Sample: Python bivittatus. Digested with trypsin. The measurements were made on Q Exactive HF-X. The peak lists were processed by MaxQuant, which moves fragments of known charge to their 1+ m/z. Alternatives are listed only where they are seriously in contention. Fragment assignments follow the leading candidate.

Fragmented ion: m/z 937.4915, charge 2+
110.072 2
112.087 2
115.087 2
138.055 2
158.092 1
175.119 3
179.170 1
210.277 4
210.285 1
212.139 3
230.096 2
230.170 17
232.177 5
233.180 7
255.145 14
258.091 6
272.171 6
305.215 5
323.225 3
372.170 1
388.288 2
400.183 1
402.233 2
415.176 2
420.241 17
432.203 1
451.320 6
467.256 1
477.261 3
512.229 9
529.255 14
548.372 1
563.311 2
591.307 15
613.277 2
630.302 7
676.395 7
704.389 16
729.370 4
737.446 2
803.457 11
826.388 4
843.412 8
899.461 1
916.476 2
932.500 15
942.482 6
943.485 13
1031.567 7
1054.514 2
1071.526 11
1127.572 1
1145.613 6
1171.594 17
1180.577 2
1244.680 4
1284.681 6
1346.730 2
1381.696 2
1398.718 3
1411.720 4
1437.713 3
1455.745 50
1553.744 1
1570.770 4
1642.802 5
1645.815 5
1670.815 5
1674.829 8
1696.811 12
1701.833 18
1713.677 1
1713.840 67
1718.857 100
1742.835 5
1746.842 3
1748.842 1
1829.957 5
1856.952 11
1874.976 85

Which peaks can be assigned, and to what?
420.241: b1; 704.389: b4; 591.307: b3; 932.500: b6; 255.145: y2-NH3; 529.255: y4; 803.457: b5; 1071.526: y9; 512.229: y4-NH3; 843.412: y7; 630.302: y5; 676.395: a4; 1031.567: b7; 1145.613: b8; 942.482: y8; 272.171: y2; 305.215: tag ion; 826.388: y7-NH3; 729.370: y6; 1244.680: b9; 477.261: b2; 1437.713: y13-NH3; 175.119: y1; 415.176: y3-NH3; 563.311: a3; 613.277: y5-NH3; 112.087: imm R-NH3; 158.092: y1-NH3; 432.203: y3

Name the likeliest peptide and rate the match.
(+304.21)-DGNIVEVNVTPC(+57.02)PR
Confidence: very high, 99%
Close rivals: none

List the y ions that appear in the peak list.
y1, y2, y3, y4, y5, y6, y7, y8 and y9.

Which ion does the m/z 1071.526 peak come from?
The peak at m/z 1071.526 comes from y9, that is, the last 9 residues (EVNVTPCPR), charge 1+.

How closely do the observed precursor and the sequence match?
A theoretical m/z of 937.4917 puts the error at -0.2 ppm.